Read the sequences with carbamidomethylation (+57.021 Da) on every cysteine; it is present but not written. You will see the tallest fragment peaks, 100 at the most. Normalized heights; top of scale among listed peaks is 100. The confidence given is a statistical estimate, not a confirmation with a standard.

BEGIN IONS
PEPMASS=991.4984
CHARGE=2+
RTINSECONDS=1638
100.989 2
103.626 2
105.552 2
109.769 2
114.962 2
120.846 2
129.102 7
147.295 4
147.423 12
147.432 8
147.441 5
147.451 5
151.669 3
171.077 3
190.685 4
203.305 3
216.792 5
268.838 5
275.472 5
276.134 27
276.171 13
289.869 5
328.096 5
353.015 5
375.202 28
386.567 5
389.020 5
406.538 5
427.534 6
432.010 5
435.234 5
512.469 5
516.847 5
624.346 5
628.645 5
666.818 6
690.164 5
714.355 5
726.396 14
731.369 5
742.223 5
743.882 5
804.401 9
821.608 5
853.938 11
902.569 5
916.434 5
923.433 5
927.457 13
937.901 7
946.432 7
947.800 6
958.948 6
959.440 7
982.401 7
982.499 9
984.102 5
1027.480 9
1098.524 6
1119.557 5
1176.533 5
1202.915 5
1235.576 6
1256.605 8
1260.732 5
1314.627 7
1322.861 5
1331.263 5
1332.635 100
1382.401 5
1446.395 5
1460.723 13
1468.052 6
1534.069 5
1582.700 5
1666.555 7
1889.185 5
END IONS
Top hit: FQVFKPHAGEDYKYPR - very high
Monoisotopic mass: 1980.9846 Da
Matched intensity: 46%
Bonds covered: 9 of 15
Precursor neutral mass: 1980.982 Da
Assignments: 1332.635 [y11]; 375.202 [b3]; 276.134 [b2]; 726.396 [y5]; 1460.723 [y12]; 276.171 [internal FK]; 853.938 [y14++]; 804.401 [y13++]; 1027.480 [y8]; 982.499 [parent-H2O++]; 1256.605 [b11]; 1314.627 [y11-H2O]; 1098.524 [y9]; 666.818 [y11++]; 1235.576 [y10]; 435.234 [y3]

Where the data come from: Sample details: run type: standard. Dissociation method: HCD. The sample consists of synthetic peptides.